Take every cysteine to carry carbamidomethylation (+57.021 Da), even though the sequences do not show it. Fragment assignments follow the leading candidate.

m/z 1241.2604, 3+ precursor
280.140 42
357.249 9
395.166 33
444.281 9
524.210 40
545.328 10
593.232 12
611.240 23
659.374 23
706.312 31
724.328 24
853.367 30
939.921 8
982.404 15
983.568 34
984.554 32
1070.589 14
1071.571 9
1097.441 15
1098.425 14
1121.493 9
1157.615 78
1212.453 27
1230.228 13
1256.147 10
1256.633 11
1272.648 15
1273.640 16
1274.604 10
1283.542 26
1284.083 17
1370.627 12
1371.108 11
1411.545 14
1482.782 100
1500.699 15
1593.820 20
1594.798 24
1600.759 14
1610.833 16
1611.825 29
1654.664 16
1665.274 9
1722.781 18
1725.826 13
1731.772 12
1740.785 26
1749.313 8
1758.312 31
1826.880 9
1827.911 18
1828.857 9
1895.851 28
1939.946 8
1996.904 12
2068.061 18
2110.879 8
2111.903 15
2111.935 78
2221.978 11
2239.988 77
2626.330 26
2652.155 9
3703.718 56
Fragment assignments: 357.25 y3 +LPK | 444.28 y4 +S | 545.33 y5 +T | 659.37 y6 +N | 983.57 y9 +PQV | 1070.59 y10 +S | 1157.62 y11 +S | 1272.65 y12 +D | 1482.78 y14 +PL | 1610.83 y15 +Q | 1826.88 y17 +TD | 2068.06 y19 +KL | 280.14 b3 +AHA | 395.17 b4 +D | 524.21 b5 +E | 611.24 b6 +S | 724.33 b7 +I | 853.37 b8 +E | 982.40 b9 +E | 1097.44 b10 +D | 1212.45 b11 +D | 1411.55 b13 +AQ | 1654.66 b15 +KD | 1895.85 b17 +KL | 1996.90 b18 +T | 2111.94 b19 +D | 2239.99 b20 +Q | 2652.16 b24 | 1593.82 y15-NH3 | 593.23 b6-H2O | 706.31 b7-H2O | 939.92 b17-NH3 2+ | 2221.98 b20-H2O | 1611.83 y15 M+1
Likeliest peptide: AHADESIEEDDAQKDKLTDQPLDSSPQVNTSLPK (confidence 0.98)
Modifications: none
Chemical formula: C155H249N43O63
Precursor mass error: -0.2 ppm
Matched intensity: 65%
Cleavages seen: 23 of 33
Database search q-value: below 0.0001
Taxon: Sordaria macrospora
Neutral mass: 3720.759 Da

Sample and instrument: The sample under study is from Sordaria macrospora. The sample: strain: R19027 (wild type); genotype: wild type; genome: PRJNA391581; material: mycelium; time: 7 days; medium: BMM liquid medium; method: trypsin digestion, pH 8. enzyme=trypsin.